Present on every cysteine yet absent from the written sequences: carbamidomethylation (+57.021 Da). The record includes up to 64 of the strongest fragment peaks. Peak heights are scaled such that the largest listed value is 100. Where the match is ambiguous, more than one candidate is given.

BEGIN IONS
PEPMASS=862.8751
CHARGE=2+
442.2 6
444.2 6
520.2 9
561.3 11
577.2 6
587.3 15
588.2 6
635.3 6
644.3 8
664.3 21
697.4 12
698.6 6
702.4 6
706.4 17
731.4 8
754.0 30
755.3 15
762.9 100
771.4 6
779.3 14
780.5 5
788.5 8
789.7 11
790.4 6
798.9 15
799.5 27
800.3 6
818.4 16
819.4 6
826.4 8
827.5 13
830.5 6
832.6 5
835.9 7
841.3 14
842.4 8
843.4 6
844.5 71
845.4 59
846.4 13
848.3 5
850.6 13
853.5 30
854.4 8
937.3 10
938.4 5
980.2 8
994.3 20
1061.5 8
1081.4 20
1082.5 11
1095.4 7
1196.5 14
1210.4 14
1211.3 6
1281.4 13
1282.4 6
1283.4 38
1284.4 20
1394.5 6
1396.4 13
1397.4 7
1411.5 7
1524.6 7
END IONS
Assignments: 442.2 (b4) | 520.2 (y4) | 577.2 (y5) | 644.3 (b6) | 664.3 (y6) | 697.4 (y14-H2O++) | 706.4 (y14++) | 731.4 (b7) | 754.0 (y15-H2O++) | 762.9 (y15++) | 771.4 (b8-NH3) | 779.3 (y7) | 780.5 (y7 iso1) | 788.5 (b8) | 841.3 (b9-H2O) | 848.3 (y8-H2O) | 853.5 (precursor-H2O++) | 937.3 (y9) | 938.4 (y9 iso1) | 994.3 (y10) | 1061.5 (b11) | 1081.4 (y11) | 1082.5 (y11 iso1) | 1196.5 (y12) | 1283.4 (y13) | 1284.4 (y13 iso1) | 1394.5 (y14-NH3) | 1411.5 (y14) | 1524.6 (y15)
Possible sequences:
1. TVLQSDSGASDSGDEEK, probability 0.99
PTMs: none | Formula: C67H109N19O34 | Monoisotopic mass: 1723.7384 Da | Error: -1.6 ppm | Explained intensity: 51% | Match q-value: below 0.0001 | Order not shown by the fragments: T1-V2, A9-S10, D14-K17

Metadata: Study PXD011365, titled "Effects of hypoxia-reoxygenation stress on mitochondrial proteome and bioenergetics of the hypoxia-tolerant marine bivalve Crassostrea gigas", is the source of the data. Species of origin: Magallana gigas. Digestion of the proteins employed trypsin. Fragment masses are of low resolution, good to about 0.5 m/z.